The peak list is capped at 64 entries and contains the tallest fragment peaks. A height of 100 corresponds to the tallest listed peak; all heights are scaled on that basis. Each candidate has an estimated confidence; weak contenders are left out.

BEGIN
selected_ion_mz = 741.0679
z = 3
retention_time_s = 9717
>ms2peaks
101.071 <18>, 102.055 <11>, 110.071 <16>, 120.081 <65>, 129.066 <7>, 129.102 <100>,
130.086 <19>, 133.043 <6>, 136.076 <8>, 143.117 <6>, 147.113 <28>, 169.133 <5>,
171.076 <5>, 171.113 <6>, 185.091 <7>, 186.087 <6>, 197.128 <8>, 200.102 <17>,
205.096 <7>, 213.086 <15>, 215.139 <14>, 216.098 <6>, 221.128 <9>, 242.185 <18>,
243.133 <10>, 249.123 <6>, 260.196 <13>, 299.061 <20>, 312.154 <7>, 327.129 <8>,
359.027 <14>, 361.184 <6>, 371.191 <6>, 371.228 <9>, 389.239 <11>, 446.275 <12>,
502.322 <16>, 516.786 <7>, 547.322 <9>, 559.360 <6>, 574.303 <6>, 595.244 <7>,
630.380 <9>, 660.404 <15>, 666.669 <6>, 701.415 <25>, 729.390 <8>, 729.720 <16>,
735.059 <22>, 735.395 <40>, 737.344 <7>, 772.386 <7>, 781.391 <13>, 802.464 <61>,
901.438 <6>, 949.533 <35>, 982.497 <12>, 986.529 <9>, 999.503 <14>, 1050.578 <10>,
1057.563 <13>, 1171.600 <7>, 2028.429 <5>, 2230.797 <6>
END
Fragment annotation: [(147.113, "y1"), (260.196, "y2"), (389.239, "y3"), (502.322, "y4"), (630.380, "y5"), (701.415, "y6"), (802.464, "y7"), (949.533, "y8"), (1050.578, "y9"), (781.391, "y15++"), (242.185, "b2"), (446.275, "b4"), (559.360, "b5"), (660.404, "b6"), (986.529, "b10"), (1057.563, "b11"), (1171.600, "b12"), (129.102, "y1-H2O"), (130.086, "y1-NH3"), (371.228, "y3-H2O"), (516.786, "y9-H2O++"), (574.303, "y10-NH3++"), (772.386, "y15-H2O++"), (735.059, "prec-H2O+++"), (735.395, "prec-NH3+++"), (129.066, "internal GA"), (143.117, "internal GL-CO"), (171.113, "internal GL"), (185.091, "internal PD-CO"), (186.087, "internal AN"), (197.128, "internal LT-H2O"), (200.102, "internal AQ"), (205.096, "internal FG"), (213.086, "internal PD"), (215.139, "internal LT"), (216.098, "internal NT"), (221.128, "internal TF-CO"), (243.133, "internal LE"), (249.123, "internal TF"), (327.129, "internal PDGG"), (371.191, "internal QLE"), (101.071, "Q immonium"), (102.055, "E immonium"), (120.081, "F immonium")]
Leading candidate: IKFGLTPDGGANTFTAQLELK (firm)
Mods: none; Mass error: +1.3 ppm; Backbone bonds with an ion: 15 of 20; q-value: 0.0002; Taxon: Brugia malayi; Stretches of unproven order: I1-K2, F3-G4, P7-G10

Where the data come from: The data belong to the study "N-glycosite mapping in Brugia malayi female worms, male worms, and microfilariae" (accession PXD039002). This sample is of Brugia malayi origin. Protease: trypsin. Instrument used: Q Exactive.